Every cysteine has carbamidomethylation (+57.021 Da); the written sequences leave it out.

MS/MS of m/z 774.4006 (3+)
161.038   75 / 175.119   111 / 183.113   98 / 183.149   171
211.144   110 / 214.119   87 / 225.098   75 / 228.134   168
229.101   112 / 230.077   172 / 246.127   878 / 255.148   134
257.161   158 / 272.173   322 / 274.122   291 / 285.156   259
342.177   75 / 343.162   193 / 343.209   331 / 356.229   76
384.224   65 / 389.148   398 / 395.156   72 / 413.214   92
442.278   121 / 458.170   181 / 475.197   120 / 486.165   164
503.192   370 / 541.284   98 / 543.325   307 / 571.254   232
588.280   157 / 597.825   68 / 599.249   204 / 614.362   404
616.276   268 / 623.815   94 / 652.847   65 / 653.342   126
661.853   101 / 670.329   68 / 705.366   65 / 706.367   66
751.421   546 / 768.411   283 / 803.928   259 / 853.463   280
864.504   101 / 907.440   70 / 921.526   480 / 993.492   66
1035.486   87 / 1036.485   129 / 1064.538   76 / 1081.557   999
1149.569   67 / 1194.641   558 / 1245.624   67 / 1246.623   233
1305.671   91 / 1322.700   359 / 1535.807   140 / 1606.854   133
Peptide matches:
1) CLDNIVAGGVQICGLHATVAPR, secure, 99%
Modifications: only the fixed ones
Elemental formula: C98H165N31O30S2
Monoisotopic mass: 2320.1780 Da
Precursor error: +0.8 ppm
Cleavages seen: 18 of 21
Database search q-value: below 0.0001
Precursor neutral mass: 2320.180 Da
Residues the ladder does not order: C1-L2, G8-V10
Assignments:
y10 1081.557
a2 246.127
y11 1194.641
y7 751.421
y9 921.526
y6 614.362
b3 389.148
b4 503.192
y12 1322.700
y3 343.209
y2 272.173
y5 543.325
b2 274.122
y15++ 768.411
y17++ 853.463
b5 616.276
internal-GVQ 285.156
y16++ 803.928
b5-NH3 599.249
internal-LDN 343.162
internal-DN 230.077
internal-NI 228.134
b4-NH3 486.165
a5 588.280
y15 1535.807
y2-NH3 255.148
y16 1606.854
y12-NH3++ 653.342
y4 442.278
a4 475.197
y1 175.119
y8 864.504
y12++ 661.853
y10++ 541.284
y12-NH3 1305.671
internal-GGV 214.119
y10-NH3 1064.538
internal-GGVQ 342.177
y11++ 597.825
y12-H2O++ 652.847

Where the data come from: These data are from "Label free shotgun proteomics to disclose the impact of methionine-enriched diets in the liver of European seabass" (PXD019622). Sample source (organism): Dicentrarchus labrax. Liver protein extracted in urea/thiourea/CHAPS, 2-D cleanup, SP3 preparation, Trypsin/LysC digestion; nanoLC on 50 cm C18 EASY-Spray column coupled to Q Exactive, positive DDA top-10 HCD; TOP3 precursor-intensity label-free quantification. The protease used was trypsin. The instrument used was Q Exactive.